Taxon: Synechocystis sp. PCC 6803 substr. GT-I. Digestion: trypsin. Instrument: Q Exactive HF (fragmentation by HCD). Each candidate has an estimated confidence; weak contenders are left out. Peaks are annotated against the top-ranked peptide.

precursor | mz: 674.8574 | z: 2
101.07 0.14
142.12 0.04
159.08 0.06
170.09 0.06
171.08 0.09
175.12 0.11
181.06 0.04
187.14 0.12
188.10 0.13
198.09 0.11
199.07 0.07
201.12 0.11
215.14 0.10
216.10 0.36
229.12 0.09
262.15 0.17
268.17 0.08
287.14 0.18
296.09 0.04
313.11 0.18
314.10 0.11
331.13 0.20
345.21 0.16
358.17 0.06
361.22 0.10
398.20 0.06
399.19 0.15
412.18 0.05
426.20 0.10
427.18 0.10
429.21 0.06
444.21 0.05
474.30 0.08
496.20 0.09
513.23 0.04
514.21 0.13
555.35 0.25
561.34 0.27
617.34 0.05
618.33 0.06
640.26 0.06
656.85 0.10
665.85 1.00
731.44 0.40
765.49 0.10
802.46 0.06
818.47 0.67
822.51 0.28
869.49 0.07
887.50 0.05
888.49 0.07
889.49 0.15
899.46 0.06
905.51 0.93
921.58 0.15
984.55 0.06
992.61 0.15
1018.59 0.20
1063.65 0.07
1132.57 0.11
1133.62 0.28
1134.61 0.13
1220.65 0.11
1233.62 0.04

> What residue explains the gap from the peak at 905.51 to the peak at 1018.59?
The distance between the peaks is 113.08, which fits the residue mass of leucine or isoleucine (L/I), 113.08.

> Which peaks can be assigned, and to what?
175.12 y1 +R, 262.15 y2 +S, 361.22 y3 +V, 474.30 y4 +L, 561.34 y5 +S, 731.44 y7 +GL, 818.47 y8 +S, 905.51 y9 +S, 1018.59 y10 +L, 1133.62 y11 +D, 1220.65 y12 +S, 216.10 b2 +QS, 331.13 b3 +D, 444.21 b4 +L, 887.50 y9-H2O, 198.09 b2-H2O, 199.07 b2-NH3, 313.11 b3-H2O, 314.10 b3-NH3, 426.20 b4-H2O, 427.18 b4-NH3, 513.23 b5-H2O, 514.21 b5-NH3, 101.07 a1, 188.10 a2, 665.85 parent-H2O^2, 201.12 LS internal, 229.12 DL internal

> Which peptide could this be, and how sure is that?
1. QSDLSSGLSLVSR	almost certain
Further peaks fit a co-eluting peptide: TNAAAVGPIPLPTK/2 at m/z 675.39, with 287.14 b3, 345.21 y3, 358.17 b4, 429.21 b5, 555.35 y5, 765.49 y7, 822.51 y8, 921.58 y9, 992.61 y10, 1063.65 y11